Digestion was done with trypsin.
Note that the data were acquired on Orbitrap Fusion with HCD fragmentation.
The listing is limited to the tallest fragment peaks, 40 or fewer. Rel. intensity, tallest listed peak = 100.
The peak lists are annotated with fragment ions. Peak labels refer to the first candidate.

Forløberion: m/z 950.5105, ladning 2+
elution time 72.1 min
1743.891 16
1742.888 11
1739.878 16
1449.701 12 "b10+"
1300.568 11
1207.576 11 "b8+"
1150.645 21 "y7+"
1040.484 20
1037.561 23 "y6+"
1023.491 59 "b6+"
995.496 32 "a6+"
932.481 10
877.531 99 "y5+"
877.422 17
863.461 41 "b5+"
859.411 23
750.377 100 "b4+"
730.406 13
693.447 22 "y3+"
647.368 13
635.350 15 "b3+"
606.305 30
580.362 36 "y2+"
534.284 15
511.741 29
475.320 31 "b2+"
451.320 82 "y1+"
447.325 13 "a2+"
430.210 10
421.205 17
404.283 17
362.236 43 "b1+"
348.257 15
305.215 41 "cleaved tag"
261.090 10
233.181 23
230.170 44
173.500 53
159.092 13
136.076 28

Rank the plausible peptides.
* [+304.2071]-GLC[+57.0215]DLC[+57.0215]PSLEK[+304.2071]: 99%

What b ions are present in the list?
b1, b2, b3, b4, b5, b6, b8 and b10.

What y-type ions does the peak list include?
y1, y2, y3, y5, y6 and y7.